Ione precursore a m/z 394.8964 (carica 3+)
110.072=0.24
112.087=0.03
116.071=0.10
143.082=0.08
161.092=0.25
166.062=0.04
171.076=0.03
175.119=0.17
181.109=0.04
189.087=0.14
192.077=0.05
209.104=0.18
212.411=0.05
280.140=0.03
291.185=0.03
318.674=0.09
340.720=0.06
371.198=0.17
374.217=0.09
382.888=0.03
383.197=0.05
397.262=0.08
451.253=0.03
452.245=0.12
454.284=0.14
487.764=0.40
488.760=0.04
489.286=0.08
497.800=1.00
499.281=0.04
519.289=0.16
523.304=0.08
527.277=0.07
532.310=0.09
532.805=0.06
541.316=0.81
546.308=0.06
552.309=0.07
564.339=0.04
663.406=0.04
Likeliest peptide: TSSNLVIHRR
Estimated probability: 0.99
Also possible: -
Theoretical neutral mass: 1181.6629 Da
Error: +3.8 ppm
Explained intensity: 62%
Source protein: Zinc finger protein 692 (ZNF692, Q9BU19)
Location: 400-409
Taxon: Homo sapiens
Observed mass: 1181.667 Da
Residues whose order the peaks leave open: I7-R9
Fragment matches: 497.800 (y8++), 541.316 (y9++), 161.092 (a2), 110.072 (immonium H), 175.119 (y1), 454.284 (y7++), 189.087 (b2), 532.310 (y9-H2O++), 397.262 (y6++), 489.286 (y8-NH3++), 532.805 (y9-NH3++), 340.720 (y5++), 564.339 (y4-NH3), 663.406 (y5-NH3), 112.087 (immonium R-NH3), 291.185 (y4++), 451.253 (y3-NH3), 171.076 (b2-H2O)

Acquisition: Sample organism: Homo sapiens. Experimental condition: strain: U2OS; material: cells; method: Q Exactive HF; fraction: F6. Protease used: trypsin. Peptides were fragmented with HCD.